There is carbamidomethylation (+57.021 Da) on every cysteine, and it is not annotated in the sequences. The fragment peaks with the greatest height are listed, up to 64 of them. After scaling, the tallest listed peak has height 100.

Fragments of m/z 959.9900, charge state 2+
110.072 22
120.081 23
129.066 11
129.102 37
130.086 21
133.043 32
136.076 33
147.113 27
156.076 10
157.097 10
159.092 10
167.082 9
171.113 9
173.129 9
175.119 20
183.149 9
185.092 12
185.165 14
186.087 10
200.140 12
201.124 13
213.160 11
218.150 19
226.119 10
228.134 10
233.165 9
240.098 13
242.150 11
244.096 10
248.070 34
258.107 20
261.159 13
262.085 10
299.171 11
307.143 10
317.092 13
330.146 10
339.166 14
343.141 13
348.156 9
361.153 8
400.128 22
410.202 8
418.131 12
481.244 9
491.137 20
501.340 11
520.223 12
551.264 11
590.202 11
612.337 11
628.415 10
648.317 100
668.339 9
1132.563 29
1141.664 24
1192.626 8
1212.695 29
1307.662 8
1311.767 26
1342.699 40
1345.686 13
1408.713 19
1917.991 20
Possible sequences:
  SCCTVVAGGVNLAEALVAK - 0.90
Intensity explained: 34%
Cleavages seen: 7 of 18
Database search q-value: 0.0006
Residues the ladder does not order: S1-C2, C3-V5, G8-E14, A15-V17
Marked peaks:
ion	m/z
y1-H2O	129.102
b2	248.070
Imm-C(cam)	133.043
y13	1212.695
y1	147.113
y14	1311.767
y12	1141.664
y1-NH3	130.086
b4-H2O	491.137
y2	218.150
internal CTV-H2O	343.141
y2-NH3	201.124
y2-H2O	200.140
b5-H2O	590.202
y5	501.340
internal NLA	299.171
internal VAG	228.134
internal AGG	186.087
internal CTV	361.153

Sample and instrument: Species listed for the study: Spodoptera frugiperda and Trichoplusia ni. Conditions of this sample: strain: Sf21; material: cells; extract: tryptic peptides, high pH reversed-phase prefractionated; method: MaxQuant Andromeda peak list, HCD FTMS. Enzymatic digestion was performed using trypsin. Fragments with a clear isotope pattern were recalculated as singly charged ions.